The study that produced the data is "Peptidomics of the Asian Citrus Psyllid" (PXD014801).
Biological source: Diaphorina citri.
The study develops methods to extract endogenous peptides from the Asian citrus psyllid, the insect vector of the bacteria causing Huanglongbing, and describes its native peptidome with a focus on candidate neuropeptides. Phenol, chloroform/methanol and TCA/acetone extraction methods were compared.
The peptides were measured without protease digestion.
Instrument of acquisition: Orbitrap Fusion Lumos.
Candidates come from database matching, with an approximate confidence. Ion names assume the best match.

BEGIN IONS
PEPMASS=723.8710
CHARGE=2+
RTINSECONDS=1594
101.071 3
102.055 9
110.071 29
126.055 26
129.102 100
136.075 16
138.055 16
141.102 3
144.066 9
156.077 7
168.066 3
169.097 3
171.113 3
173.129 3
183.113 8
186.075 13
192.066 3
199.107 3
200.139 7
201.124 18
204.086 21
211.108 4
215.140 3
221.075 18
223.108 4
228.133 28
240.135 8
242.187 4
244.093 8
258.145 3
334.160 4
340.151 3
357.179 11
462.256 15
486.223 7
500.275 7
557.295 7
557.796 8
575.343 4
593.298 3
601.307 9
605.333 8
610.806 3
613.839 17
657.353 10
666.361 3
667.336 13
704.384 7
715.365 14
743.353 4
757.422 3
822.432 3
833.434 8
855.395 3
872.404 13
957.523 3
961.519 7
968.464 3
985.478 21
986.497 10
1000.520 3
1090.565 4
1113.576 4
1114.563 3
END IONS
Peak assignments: 221.075 y2 +SD, 334.160 y3 +L, 462.256 y4 +K, 575.343 y5 +L, 704.384 y6 +E, 833.434 y7 +E, 961.519 y8 +K, 1090.565 y9 +E, 667.336 y11^2 +NE, 228.133 b2 +LN, 357.179 b3 +E, 486.223 b4 +E, 743.353 b6 +KE, 872.404 b7 +E, 985.478 b8 +L, 1113.576 b9 +K, 557.295 b9^2, 613.839 b10^2 +L, 657.353 b11^2 +S, 601.307 y10-18^2, 211.108 b2-17, 340.151 b3-17, 968.464 b8-17, 605.333 b10-17^2, 200.139 a2, 715.365 parent-17^2, 500.275 internal KEEL, 102.055 imm(E), 557.796 b9^2 iso1
Matches:
* LNEEKEELKLSD | near certain, 99%
Precursor mass error: +1.7 ppm
Share of listed intensity explained: 43%
Bond coverage: 11 of 11
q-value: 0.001
From protein: Uncharacterized protein LOC103508667 (LOC103508667, A0A1S3D051)
Taxon: Diaphorina citri
Residues the ladder does not order: none